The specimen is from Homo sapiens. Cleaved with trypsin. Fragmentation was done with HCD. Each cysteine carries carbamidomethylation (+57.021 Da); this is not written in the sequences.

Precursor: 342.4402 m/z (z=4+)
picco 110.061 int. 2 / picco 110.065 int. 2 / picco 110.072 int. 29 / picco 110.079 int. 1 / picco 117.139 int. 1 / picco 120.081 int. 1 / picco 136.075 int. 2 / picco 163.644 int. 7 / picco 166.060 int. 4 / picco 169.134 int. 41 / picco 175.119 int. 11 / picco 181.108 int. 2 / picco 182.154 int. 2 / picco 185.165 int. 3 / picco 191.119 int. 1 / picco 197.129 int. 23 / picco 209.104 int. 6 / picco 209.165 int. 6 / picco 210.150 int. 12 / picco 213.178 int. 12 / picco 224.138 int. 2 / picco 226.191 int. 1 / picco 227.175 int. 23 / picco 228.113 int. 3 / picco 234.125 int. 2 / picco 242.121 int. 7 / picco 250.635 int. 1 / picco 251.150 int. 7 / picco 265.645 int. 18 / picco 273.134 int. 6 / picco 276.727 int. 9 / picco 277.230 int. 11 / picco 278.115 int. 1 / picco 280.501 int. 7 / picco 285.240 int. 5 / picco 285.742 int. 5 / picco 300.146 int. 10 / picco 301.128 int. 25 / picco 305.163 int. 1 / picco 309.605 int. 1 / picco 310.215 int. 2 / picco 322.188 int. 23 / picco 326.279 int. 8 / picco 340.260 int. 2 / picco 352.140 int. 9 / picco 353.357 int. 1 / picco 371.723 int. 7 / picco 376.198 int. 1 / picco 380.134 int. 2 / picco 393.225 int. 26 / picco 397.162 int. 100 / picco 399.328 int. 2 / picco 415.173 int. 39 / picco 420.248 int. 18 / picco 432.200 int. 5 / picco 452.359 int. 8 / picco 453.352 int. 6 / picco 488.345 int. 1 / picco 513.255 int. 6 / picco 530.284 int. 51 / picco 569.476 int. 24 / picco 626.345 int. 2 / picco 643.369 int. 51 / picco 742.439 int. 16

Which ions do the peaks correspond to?
175.119 [y1], 322.188 [y2], 393.225 [y3], 530.284 [y4], 265.645 [y4++], 643.369 [y5], 742.439 [y6], 371.723 [y6++], 420.248 [y7++], 280.501 [y7+++], 301.128 [b2], 415.173 [b3], 305.163 [y2-NH3], 376.198 [y3-NH3], 513.255 [y4-NH3], 626.345 [y5-NH3], 397.162 [b3-H2O], 273.134 [a2], 169.134 [int PV-CO], 181.108 [int HA-CO], 197.129 [int PV], 209.104 [int HA], 251.150 [int IH], 278.115 [int YN], 310.215 [int IPV], 110.072 [H immonium], 120.081 [F immonium], 136.075 [Y immonium]

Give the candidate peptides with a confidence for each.
  HYNIPVIHAFR	confident, 99%

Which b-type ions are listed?
b2 and b3.

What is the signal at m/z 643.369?
m/z 643.369 is y5: the last 5 residues (IHAFR), charge 1+.

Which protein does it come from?
Oxidative stress-induced growth inhibitor 1 (OSGIN1, Q9UJX0), residues 306 to 316.

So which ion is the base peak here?
The signal at m/z 397.162 corresponds to b3-H2O, namely the first 3 residues (HYN), charge 1+ after loss of water.